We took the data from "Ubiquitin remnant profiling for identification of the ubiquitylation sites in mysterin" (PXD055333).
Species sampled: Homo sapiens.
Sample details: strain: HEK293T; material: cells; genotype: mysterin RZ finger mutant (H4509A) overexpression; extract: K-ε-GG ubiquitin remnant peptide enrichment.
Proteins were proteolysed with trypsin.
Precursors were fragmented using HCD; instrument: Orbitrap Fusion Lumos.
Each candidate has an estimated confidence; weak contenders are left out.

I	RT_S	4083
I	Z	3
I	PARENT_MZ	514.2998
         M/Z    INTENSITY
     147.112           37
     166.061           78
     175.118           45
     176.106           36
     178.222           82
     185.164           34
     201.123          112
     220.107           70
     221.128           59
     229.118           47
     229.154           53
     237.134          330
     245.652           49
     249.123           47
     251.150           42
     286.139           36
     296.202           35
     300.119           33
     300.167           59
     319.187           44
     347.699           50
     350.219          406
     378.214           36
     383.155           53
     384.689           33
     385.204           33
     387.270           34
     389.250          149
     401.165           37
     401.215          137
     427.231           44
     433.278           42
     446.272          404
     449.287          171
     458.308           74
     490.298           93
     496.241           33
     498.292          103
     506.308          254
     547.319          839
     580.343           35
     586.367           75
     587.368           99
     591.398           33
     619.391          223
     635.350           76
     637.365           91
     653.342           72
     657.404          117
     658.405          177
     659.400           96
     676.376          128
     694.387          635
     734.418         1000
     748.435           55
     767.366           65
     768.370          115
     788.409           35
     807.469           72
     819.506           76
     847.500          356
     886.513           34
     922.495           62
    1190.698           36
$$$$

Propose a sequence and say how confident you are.
VHLVGIDIFTGK[GG]K (98%)

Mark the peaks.
147.112 is y1; 201.123 is int. ID-CO; 221.128 is int. FT-CO; 229.118 is int. ID; 237.134 is b2; 249.123 is int. FT; 251.150 is int. HL; 286.139 is int. GID; 300.167 is int. GK[GG]; 347.699 is y5(2+); 350.219 is b3; 385.204 is int. VGID; 389.250 is y2; 401.215 is int. TGK[GG]; 446.272 is y3; 449.287 is b4; 506.308 is b5; 547.319 is y4; 591.398 is a6; 619.391 is b6; 676.376 is y5-H2O; 694.387 is y5; 734.418 is b7; 807.469 is y6; 819.506 is a8; 847.500 is b8; 922.495 is y7

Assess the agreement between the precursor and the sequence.
Calculation gives m/z 514.2997, hence an error of +0.2 ppm.

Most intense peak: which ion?
m/z 734.418 is due to b7, that is, the first 7 residues (VHLVGID), charge 1+.

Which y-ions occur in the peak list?
y1, y2, y3, y4, y5, y6 and y7.